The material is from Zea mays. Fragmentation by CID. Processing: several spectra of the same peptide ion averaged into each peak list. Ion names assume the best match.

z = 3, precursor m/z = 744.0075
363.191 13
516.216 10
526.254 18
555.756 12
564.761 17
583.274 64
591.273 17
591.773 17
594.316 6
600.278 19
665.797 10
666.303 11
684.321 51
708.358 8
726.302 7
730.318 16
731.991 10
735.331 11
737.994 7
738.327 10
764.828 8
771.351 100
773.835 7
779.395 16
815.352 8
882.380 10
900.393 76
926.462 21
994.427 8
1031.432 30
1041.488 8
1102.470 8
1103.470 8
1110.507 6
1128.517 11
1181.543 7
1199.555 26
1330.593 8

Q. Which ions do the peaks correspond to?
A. 363.191 y3 +TSR | 526.254 y4 +Y | 583.274 y5 +G | 684.321 y6 +T | 771.351 y7 +S | 900.393 y8 +E | 1031.432 y9 +M | 516.216 y9++ | 1102.470 y10 +A | 726.302 y13++ +FN[+0.9840]S | 994.427 y18++ | 594.316 b5 | 708.358 b6 +N | 779.395 b7 +A | 926.462 b8 +F | 1041.488 b9 +N[+0.9840] | 1128.517 b10 +S | 564.761 b10++ | 1199.555 b11 +A | 600.278 b11++ | 1330.593 b12 +M | 665.797 b12++ | 730.318 b13++ +E | 773.835 b14++ +S | 666.303 y6-H2O | 882.380 y8-H2O | 1110.507 b10-H2O | 555.756 b10-H2O++ | 1181.543 b11-H2O | 591.273 b11-H2O++ | 591.773 b11-NH3++ | 764.828 b14-H2O++ | 815.352 b15-H2O++ | 737.994 parent-H2O+++ | 738.327 parent-NH3+++ | 1103.470 y10 13C

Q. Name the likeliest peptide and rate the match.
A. IETLHNAFN[+0.9840]SAMESTGYTSR (99%)

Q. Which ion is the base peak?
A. Assignment for m/z 771.351: y7, i.e. the last 7 residues (STGYTSR), charge 1+.

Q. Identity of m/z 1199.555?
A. The identity of the m/z 1199.555 peak is b11: the first 11 residues (IETLHNAFNSA), charge 1+.

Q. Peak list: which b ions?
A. b5, b6, b7, b8, b9, b10, b11, b12, b13 and b14.

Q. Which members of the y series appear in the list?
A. y3, y4, y5, y6, y7, y8, y9, y10, y13 and y18.